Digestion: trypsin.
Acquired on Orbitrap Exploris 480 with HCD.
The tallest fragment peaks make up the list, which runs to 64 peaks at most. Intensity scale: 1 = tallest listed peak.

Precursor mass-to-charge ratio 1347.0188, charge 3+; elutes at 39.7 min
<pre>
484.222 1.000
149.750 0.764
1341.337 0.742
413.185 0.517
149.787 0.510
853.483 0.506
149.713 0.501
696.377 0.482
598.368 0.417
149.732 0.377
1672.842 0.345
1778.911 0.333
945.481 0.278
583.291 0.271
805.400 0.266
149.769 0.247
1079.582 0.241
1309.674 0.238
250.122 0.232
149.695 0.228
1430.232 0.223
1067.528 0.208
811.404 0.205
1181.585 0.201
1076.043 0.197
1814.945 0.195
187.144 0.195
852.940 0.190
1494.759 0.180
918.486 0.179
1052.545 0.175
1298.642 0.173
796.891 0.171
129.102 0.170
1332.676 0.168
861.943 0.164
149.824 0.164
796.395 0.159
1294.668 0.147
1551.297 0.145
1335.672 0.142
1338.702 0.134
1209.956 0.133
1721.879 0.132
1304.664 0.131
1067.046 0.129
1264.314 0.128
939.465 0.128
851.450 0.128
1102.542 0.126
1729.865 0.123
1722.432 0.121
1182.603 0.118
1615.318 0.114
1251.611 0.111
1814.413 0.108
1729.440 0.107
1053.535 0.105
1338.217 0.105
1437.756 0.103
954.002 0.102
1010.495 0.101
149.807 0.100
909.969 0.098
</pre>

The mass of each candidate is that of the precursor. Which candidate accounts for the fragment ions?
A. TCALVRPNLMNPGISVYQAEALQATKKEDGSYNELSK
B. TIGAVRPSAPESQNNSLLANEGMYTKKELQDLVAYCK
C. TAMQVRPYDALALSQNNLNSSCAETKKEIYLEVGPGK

B - TIGAVRPSAPESQNNSLLANEGMYTKKELQDLVAYCK. Totals of matched b and y ions: 0 for A, 21 for B and 0 for C.

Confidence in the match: near certain
Fragment assignments: 129.102: y1-H2O, 187.144: a2, 250.122: y2, 413.185: y3, 484.222: y4, 583.291: y5, 598.368: b6, 696.377: y6, 796.395: b16-H2O++, 796.891: b16-NH3++, 805.400: b16++, 811.404: y7, 851.450: y14++, 852.940: b17-H2O++, 853.483: b9, 861.943: b17++, 909.969: b18-NH3++, 918.486: b18++, 939.465: y8, 945.481: y16++, 954.002: b19++, 1052.545: y9, 1067.046: b21-NH3++, 1079.582: b11, 1102.542: y19++, 1181.585: y10, 1294.668: b13, 1309.674: y11, 1341.337: parent-NH3+++